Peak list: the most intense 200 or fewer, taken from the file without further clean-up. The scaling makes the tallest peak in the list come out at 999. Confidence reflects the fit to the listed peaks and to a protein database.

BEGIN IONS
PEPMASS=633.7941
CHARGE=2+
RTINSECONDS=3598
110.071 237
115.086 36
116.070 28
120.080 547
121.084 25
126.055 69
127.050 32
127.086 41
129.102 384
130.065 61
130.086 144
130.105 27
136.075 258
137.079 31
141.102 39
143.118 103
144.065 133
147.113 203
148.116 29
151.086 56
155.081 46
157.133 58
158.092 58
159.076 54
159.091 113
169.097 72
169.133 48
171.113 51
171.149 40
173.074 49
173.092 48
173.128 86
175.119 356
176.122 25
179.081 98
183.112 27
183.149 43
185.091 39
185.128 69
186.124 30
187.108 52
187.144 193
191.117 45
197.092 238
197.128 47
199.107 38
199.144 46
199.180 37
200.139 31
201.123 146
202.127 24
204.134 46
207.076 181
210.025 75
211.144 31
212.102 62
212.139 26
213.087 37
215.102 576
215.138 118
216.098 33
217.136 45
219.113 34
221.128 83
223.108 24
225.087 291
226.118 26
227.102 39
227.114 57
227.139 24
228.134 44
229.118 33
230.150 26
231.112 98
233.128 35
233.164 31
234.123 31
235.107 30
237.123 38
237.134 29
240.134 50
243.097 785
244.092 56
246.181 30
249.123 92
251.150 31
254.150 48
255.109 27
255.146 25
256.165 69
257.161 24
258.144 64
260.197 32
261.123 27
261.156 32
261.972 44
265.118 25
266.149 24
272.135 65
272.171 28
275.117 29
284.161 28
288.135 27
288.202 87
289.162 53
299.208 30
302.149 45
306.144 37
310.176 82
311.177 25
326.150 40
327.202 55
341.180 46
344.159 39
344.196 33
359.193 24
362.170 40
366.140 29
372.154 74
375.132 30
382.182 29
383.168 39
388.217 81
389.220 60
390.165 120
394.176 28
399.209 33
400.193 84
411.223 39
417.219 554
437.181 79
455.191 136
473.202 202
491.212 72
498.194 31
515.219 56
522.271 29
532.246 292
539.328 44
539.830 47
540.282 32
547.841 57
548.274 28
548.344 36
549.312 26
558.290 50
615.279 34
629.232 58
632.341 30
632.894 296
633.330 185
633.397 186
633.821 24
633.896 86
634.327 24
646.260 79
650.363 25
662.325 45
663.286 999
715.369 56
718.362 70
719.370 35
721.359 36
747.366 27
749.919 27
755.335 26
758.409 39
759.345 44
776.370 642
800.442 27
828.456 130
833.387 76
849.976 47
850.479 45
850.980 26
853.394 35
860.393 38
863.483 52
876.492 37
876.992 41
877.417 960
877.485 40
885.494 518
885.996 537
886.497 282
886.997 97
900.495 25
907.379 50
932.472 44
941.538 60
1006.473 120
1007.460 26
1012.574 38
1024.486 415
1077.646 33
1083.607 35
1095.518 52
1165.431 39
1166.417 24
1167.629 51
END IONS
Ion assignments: 175.119 y1 | 289.162 y2 | 417.219 y3 | 532.246 y4 | 663.286 y5 | 776.370 y6 | 877.417 y7 | 1024.486 y8 | 1095.518 y9 | 243.097 b2 | 390.165 b3 | 491.212 b4 | 158.092 y1-NH3 | 272.135 y2-NH3 | 399.209 y3-H2O | 400.193 y3-NH3 | 515.219 y4-NH3 | 646.260 y5-NH3 | 759.345 y6-NH3 | 860.393 y7-NH3 | 1006.473 y8-H2O | 1007.460 y8-NH3 | 225.087 b2-H2O | 372.154 b3-H2O | 473.202 b4-H2O | 144.065 a1 | 215.102 a2 | 362.170 a3 | 187.144 TI-CO internal | 191.117 AF-CO internal | 197.128 TI-H2O internal | 215.138 TI internal | 216.098 DQ-CO internal | 219.113 AF internal | 221.128 FT-CO internal | 231.112 FT-H2O internal | 244.092 DQ internal | 249.123 FT internal | 375.132 MDQ internal | 120.080 immonium F | 121.084 immonium F 13C | 176.122 y1 13C
Likeliest peptide: [+42.0106]-EAFTIMDQNR
Confidence: 95%
Modified residues: acetylation on the N-terminus
Chemical formula: C53H83N15O19S
Calculated monoisotopic mass: 1265.5710 Da
Mass error: +2.1 ppm
Explained intensity: 46%
Cleavages seen: 9 of 9
Order not shown by the fragments: none

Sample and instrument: Derived from Homo sapiens. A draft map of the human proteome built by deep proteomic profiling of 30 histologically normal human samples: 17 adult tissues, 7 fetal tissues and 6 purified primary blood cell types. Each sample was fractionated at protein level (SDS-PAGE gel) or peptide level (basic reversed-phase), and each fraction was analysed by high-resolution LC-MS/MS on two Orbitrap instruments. Conditions of this sample: clinical group: histologically normal; time: adult; material: heart; extract: SDS-PAGE gel protein fractionation; method: gel fractionation, LTQ Orbitrap Elite; fraction: 21. The digesting enzyme was trypsin. The method of fragmentation was HCD.